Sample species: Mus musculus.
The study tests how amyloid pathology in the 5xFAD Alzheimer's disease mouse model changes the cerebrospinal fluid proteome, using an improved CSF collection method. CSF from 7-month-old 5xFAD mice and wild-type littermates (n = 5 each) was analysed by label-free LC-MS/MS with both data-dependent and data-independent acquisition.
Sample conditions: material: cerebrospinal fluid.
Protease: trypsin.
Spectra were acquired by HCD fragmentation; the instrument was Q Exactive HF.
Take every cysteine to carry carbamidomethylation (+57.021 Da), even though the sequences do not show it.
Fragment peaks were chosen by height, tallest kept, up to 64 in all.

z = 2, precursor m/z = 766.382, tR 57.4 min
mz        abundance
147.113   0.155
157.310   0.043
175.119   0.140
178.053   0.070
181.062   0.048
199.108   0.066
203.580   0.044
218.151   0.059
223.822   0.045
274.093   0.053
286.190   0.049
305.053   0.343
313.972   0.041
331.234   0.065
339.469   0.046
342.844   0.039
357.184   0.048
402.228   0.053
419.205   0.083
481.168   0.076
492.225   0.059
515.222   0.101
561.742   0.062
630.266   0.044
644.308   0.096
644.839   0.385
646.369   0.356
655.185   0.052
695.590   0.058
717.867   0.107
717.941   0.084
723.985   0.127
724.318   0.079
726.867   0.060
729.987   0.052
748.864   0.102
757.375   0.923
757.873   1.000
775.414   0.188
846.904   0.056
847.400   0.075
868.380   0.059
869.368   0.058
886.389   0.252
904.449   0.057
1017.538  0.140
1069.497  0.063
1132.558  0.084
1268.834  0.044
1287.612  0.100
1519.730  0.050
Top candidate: QDRDLEEPINFR
Assignment confidence: 99%
Other contenders: none in contention
PTMs: none
Elemental formula: C65H102N20O23
Theoretical neutral mass: 1530.7427 Da
Share of listed intensity explained: 59%
Bonds covered: 8 of 11
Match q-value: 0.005
Species: Mus musculus
Precursor neutral mass: 1530.749 Da
Order taken from the database: Q1-D2, I9-F11
Peak annotations: y1 = 175.12; y3-NH3 = 419.21; b8++ = 492.23; b4 = 515.22; y10++ = 644.84; y5 = 646.37; p-H2O++ = 757.38; p-NH3++ = 757.87; y6 = 775.41; b7-H2O = 868.38; b7-NH3 = 869.37; b7 = 886.39; y7 = 904.45; y8 = 1017.54; y9 = 1132.56